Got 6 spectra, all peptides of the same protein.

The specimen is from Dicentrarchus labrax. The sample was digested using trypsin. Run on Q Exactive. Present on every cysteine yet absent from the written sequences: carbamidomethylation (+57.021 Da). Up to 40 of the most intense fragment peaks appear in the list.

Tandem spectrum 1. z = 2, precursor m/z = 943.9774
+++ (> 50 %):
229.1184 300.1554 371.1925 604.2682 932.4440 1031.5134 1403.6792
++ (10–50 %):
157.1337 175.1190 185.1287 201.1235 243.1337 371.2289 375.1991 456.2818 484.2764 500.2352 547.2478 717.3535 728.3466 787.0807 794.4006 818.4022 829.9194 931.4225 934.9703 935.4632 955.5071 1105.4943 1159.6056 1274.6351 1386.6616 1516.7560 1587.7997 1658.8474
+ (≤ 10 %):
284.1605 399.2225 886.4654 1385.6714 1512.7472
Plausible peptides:
1) DLAALEDKVNTLGGDAER	99%
Peak labels: 157.1337 (internal-LA-CO), 175.1190 (y1), 185.1287 (internal-LA), 201.1235 (a2), 229.1184 (b2), 243.1337 (internal-LE), 300.1554 (b3), 371.1925 (b4), 375.1991 (y3), 456.2818 (a5), 484.2764 (b5), 547.2478 (y5), 604.2682 (y6), 717.3535 (y7), 728.3466 (b7), 794.4006 (y15 2+), 818.4022 (y8), 829.9194 (y16 2+), 886.4654 (y17 2+), 932.4440 (y9), 934.9703 (p-H2O 2+), 935.4632 (p-NH3 2+), 955.5071 (b9), 1031.5134 (y10), 1159.6056 (y11), 1274.6351 (y12), 1385.6714 (y13-H2O), 1386.6616 (y13-NH3), 1403.6792 (y13), 1512.7472 (b15), 1516.7560 (y14), 1587.7997 (y15), 1658.8474 (y16)

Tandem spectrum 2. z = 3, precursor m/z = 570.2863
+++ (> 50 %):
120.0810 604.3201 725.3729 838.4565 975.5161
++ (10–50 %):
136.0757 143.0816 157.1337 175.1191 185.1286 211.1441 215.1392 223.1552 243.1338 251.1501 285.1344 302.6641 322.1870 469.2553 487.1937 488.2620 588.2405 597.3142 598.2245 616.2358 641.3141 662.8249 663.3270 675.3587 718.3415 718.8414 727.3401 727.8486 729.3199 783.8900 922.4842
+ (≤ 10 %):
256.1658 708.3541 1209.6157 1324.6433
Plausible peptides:
1) AALEDSFHLQQFFR	99%
Peak labels: 120.0810 (imm F), 143.0816 (b2), 157.1337 (internal-AL-CO), 175.1191 (y1), 185.1286 (internal-AL), 215.1392 (internal-LE-CO), 223.1552 (internal-HL-CO), 243.1338 (internal-LE), 251.1501 (internal-HL), 256.1658 (b3), 285.1344 (internal-FH), 322.1870 (y2), 469.2553 (y3), 487.1937 (internal-DSFH), 488.2620 (y7 2+), 597.3142 (y4), 662.8249 (y10 2+), 663.3270 (y10 2+ iso1), 718.3415 (y11-H2O 2+), 718.8414 (y11-H2O 2+ iso1), 725.3729 (y5), 727.3401 (y11 2+), 727.8486 (y11 2+ iso1), 783.8900 (y12 2+), 838.4565 (y6), 975.5161 (y7), 1209.6157 (y9), 1324.6433 (y10)

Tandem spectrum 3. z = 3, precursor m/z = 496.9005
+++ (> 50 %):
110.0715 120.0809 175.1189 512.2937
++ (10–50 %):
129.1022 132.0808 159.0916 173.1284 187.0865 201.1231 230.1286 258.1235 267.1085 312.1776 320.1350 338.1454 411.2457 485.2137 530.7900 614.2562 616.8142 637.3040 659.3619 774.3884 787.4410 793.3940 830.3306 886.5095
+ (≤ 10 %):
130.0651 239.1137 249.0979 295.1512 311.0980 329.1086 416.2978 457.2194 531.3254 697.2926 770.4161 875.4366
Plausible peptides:
1) HEAFETDFTVHR	99%
Peak labels: 110.0715 (imm H), 120.0809 (imm F), 173.1284 (internal-TV-CO), 175.1189 (y1), 201.1231 (internal-TV), 239.1137 (a2), 249.0979 (b2-H2O), 267.1085 (b2), 295.1512 (y2-NH3), 312.1776 (y2), 320.1350 (b3-H2O), 338.1454 (b3), 411.2457 (y3), 457.2194 (a4), 485.2137 (b4), 512.2937 (y4), 614.2562 (b5), 659.3619 (y5), 697.2926 (b6-H2O), 774.3884 (y6), 830.3306 (b7), 875.4366 (y7)

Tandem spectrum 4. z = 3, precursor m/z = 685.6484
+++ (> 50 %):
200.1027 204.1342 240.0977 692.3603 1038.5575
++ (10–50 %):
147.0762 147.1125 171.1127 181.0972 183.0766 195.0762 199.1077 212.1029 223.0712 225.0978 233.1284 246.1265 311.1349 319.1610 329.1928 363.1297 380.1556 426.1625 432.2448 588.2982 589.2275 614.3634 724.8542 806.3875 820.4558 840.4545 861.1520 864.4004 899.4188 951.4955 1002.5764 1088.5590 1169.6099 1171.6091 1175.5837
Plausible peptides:
1) EQADYCLSHMKPYLDGK	99%
Peak labels: 147.1125 (y1), 200.1027 (internal-QA), 204.1342 (y2), 225.0978 (internal-SH), 240.0977 (b2-H2O), 311.1349 (b3-H2O), 319.1610 (y3), 426.1625 (b4-H2O), 432.2448 (y4), 588.2982 (y10 2+), 589.2275 (b5-H2O), 692.3603 (y6), 724.8542 (y12 2+), 806.3875 (y13 2+), 820.4558 (y7), 899.4188 (y15 2+), 951.4955 (y8), 1088.5590 (y9), 1175.5837 (y10)

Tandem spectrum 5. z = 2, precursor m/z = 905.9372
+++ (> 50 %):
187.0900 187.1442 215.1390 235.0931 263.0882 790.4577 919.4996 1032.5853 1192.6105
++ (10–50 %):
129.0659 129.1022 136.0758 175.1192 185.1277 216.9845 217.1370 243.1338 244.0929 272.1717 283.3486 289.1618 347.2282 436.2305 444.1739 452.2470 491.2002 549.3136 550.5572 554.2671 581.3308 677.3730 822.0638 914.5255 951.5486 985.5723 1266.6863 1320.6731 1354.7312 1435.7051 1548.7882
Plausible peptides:
1) MMLDQCLELQLFNR	99%
Peak labels: 175.1192 (y1), 215.1390 (internal-LE-CO), 235.0931 (a2), 243.1338 (internal-LE), 244.0929 (internal-DQ), 263.0882 (b2), 289.1618 (y2), 436.2305 (y3), 491.2002 (b4), 549.3136 (y4), 677.3730 (y5), 790.4577 (y6), 919.4996 (y7), 1032.5853 (y8), 1192.6105 (y9), 1320.6731 (y10), 1435.7051 (y11), 1548.7882 (y12)

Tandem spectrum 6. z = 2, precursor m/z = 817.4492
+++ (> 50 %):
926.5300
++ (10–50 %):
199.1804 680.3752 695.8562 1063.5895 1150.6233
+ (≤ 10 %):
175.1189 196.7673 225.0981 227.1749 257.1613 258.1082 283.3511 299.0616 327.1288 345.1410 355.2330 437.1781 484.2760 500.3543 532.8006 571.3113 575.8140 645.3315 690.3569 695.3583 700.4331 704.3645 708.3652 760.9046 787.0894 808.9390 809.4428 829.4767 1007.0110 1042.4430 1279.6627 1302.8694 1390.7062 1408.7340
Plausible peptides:
1) LIQESHPEAELIVR	99%
Peak labels: 175.1189 (y1), 199.1804 (a2), 225.0981 (internal-SH), 227.1749 (b2), 257.1613 (y2-NH3), 258.1082 (internal-QE), 327.1288 (internal-QES-H2O), 345.1410 (internal-QES), 355.2330 (b3), 484.2760 (b4), 500.3543 (y4), 571.3113 (b5), 575.8140 (y10 2+), 680.3752 (a6), 690.3569 (b6-H2O), 695.3583 (y12-H2O 2+), 695.8562 (y12-NH3 2+), 700.4331 (y6), 704.3645 (y12 2+), 708.3652 (b6), 760.9046 (y13 2+), 808.9390 (p-NH3 2+), 809.4428 (p-NH3 2+ iso1), 829.4767 (y7), 926.5300 (y8), 1063.5895 (y9), 1150.6233 (y10), 1279.6627 (y11), 1390.7062 (y12-NH3)

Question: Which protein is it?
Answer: Spectrin alpha chain, non-erythrocytic 1 (sptan1, A0A8C4ER16).